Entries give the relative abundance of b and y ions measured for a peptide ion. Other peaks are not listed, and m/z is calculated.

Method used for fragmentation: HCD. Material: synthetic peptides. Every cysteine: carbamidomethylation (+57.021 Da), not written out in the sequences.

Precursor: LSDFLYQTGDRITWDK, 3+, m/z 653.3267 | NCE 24
147.113 0.086 (y1)
201.123 0.257 (b2)
316.150 0.171 (b3)
463.219 0.086 (b4)
546.278 0.057 (y9²⁺)
576.303 0.057 (b5)
610.307 0.143 (y10²⁺)
691.839 0.686 (y11²⁺)
748.381 0.514 (y12²⁺)
821.915 0.371 (y13²⁺)
879.428 1.000 (y14²⁺)
906.434 0.057 (b15²⁺)
922.944 0.886 (y15²⁺)
1091.548 0.029 (y9)

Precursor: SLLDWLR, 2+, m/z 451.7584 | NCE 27
175.119 0.050 (y1)
201.123 0.340 (b2)
288.203 0.030 (y2)
314.207 0.020 (b3)
351.700 0.030 (y5²⁺)
474.282 0.240 (y3)
589.309 0.430 (y4)
702.393 1.000 (y5)

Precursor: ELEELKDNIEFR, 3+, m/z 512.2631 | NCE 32
175.119 0.210 (y1)
243.134 0.150 (b2)
282.661 0.020 (y4²⁺)
322.187 0.880 (y2)
372.177 0.050 (b3)
451.230 1.000 (y3)
461.243 0.540 (y7²⁺)
517.785 0.410 (y8²⁺)
564.314 0.240 (y4)
582.306 0.160 (y9²⁺)
646.828 0.420 (y10²⁺)
678.357 0.290 (y5)
703.370 0.050 (y11²⁺)
793.384 0.640 (y6)
921.479 0.200 (y7)
971.468 0.020 (b8)
1034.563 0.070 (y8)

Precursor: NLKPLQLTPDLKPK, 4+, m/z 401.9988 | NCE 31
147.113 0.060 (y1)
228.134 0.050 (b2)
243.176 0.180 (y4²⁺)
244.166 0.480 (y2)
347.716 0.020 (b6²⁺)
349.216 1.000 (y6²⁺)
372.261 0.160 (y3)
399.740 0.200 (y7²⁺)
453.282 0.030 (b4)
454.610 0.010 (b12³⁺)
456.282 0.020 (y8²⁺)
485.345 0.230 (y4)
566.366 0.060 (b5)
600.372 0.260 (y5)
617.364 0.020 (b11²⁺)
625.379 0.020 (y11²⁺)
694.425 0.040 (b6)
697.424 0.670 (y6)
798.472 0.070 (y7)
807.509 0.010 (b7)
911.556 0.020 (y8)

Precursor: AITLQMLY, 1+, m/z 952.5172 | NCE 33
185.128 0.350 (b2)
286.176 1.000 (b3)
295.165 0.130 (y2)
399.260 0.330 (b4)
527.319 0.160 (b5)
658.359 0.420 (b6)
771.443 0.100 (b7)

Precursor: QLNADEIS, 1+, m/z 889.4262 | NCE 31
242.150 0.714 (b2)
356.193 0.595 (b3)
542.257 0.500 (b5)
671.299 1.000 (b6)

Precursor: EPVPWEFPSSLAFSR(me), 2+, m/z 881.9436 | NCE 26
227.103 0.020 (b2)
276.167 0.010 (y2)
326.171 0.030 (b3)
423.235 0.020 (y3)
494.272 0.020 (y4)
607.356 0.010 (y5)
670.835 0.020 (y11²⁺)
694.388 0.010 (y6)
719.362 1.000 (y12²⁺)
738.346 0.020 (b6)
768.896 0.110 (y13²⁺)
781.420 0.020 (y7)
878.473 0.460 (y8)
885.414 0.020 (b7)
1025.542 0.280 (y9)
1154.584 0.170 (y10)
1340.663 0.040 (y11)
1437.716 0.230 (y12)
1536.785 0.010 (y13)

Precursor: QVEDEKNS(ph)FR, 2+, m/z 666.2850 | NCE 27
175.119 0.280 (y1)
228.134 0.470 (b2)
322.187 1.000 (y2)
357.177 0.210 (b3)
430.687 0.160 (y6²⁺)
472.204 0.140 (b4)
488.200 0.120 (y7²⁺)
489.186 0.140 (y3)
552.721 0.240 (y8²⁺)
601.246 0.160 (b5)
602.256 0.220 (y9²⁺)
603.229 0.210 (y4)
731.324 0.170 (y5)
860.366 0.260 (y6)
975.393 0.370 (y7)
1104.436 0.600 (y8)